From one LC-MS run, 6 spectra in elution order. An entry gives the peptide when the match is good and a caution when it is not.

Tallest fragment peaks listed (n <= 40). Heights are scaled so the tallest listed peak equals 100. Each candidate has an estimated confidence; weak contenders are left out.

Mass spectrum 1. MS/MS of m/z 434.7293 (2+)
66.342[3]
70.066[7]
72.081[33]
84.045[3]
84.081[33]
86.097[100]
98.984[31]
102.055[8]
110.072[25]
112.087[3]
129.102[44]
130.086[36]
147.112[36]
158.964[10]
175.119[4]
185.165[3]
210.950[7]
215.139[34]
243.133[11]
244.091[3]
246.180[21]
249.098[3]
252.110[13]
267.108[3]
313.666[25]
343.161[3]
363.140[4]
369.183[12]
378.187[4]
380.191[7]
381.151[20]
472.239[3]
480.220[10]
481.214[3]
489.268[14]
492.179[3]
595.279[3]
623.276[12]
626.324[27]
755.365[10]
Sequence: unassigned

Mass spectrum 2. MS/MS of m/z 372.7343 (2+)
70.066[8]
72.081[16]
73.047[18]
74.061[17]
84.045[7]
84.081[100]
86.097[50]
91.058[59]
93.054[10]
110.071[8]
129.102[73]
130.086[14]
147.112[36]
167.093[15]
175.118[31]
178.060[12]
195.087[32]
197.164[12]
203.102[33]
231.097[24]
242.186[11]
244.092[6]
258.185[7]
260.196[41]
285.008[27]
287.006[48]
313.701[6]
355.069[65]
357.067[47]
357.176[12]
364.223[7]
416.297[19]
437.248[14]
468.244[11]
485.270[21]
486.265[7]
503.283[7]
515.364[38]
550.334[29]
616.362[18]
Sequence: KAEVGLK
Match probability: 35%
Explained peaks:
* 72.081 = imm(V)
* 84.045 = imm(E-H2O)
* 84.081 = imm(K-NH3)
* 86.097 = imm(L/I)
* 129.102 = y(1)-H2O
* 130.086 = y(1)-NH3
* 147.112 = y(1)
* 242.186 = y(2)-H2O
* 260.196 = y(2)
* 357.176 = internal AEVG
* 364.223 = prec-NH3++
* 468.244 = b(5)-NH3
* 485.270 = b(5)
* 616.362 = y(6)

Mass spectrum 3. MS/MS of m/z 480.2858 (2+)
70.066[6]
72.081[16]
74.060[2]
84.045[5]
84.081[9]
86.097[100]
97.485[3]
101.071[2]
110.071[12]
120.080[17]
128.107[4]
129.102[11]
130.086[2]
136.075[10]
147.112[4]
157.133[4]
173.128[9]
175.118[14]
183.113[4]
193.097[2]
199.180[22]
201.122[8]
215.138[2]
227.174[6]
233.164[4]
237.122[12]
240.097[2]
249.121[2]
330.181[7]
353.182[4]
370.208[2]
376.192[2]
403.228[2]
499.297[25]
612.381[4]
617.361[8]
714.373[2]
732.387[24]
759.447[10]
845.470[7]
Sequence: VTFIPLNR
Match probability: 70%
Explained peaks:
* 70.066 = imm(P)
* 72.081 = imm(V)
* 74.060 = imm(T)
* 86.097 = imm(L/I)
* 120.080 = imm(F)
* 173.128 = a(2)
* 175.118 = y(1)
* 183.113 = b(2)-H2O
* 201.122 = b(2)
* 249.121 = internal TF
* 330.181 = b(3)-H2O
* 499.297 = y(4)
* 612.381 = y(5)
* 759.447 = y(6)

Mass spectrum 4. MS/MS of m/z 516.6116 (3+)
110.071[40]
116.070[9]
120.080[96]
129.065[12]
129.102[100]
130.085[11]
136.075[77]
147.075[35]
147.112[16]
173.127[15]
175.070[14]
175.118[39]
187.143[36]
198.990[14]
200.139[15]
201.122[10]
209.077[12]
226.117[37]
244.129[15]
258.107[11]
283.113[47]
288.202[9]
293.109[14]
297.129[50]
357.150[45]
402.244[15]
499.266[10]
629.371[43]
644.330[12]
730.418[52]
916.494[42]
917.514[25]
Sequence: SSTLDKWTINNLR
Match probability: 98%
Modifications: none; Theoretical neutral mass: 1546.8104 Da; Taxon: Saccharomyces cerevisiae
Explained peaks:
* 147.075 = a(2)
* 175.070 = b(2)
* 175.118 = y(1)
* 258.107 = b(3)-H2O
* 288.202 = y(2)
* 402.244 = y(3)
* 629.371 = y(5)
* 730.418 = y(6)
* 916.494 = y(7)

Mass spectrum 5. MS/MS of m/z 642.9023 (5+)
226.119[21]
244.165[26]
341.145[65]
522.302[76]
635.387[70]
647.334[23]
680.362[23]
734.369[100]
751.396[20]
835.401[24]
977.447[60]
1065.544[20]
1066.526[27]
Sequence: AKDEVELHFPKPEDPAC[+45.9877]IM[+15.9949]YTSGSTGTPK
Match probability: 60%
Explained peaks:
* 244.165 = y(2)
* 647.334 = y(7)
* 734.369 = y(8)
* 835.401 = y(9)
Likely co-fragmented peptide: SHLAIIPQDAQAFEGTVK, charge 3, m/z 642.34; its peaks: b(5) 522.302, b(6) 635.387, y(6) 680.362, y(7) 751.396

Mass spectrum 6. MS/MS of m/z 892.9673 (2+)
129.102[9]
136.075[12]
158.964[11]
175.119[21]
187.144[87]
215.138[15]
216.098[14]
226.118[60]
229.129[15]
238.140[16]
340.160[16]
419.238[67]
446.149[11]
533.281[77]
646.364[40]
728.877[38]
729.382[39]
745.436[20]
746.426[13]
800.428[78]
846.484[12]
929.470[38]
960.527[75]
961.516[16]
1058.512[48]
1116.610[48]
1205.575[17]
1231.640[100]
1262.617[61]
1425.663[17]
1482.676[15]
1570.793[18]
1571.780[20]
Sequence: none found

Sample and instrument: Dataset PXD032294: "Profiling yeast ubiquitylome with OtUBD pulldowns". Origin (species): Saccharomyces cerevisiae. Recorded for this sample: material: whole cell lysate, affinity pulldown eluate; medium: YPD; time: mid-exponential phase. The protease used was trypsin. For these measurements the instrument was Q Exactive.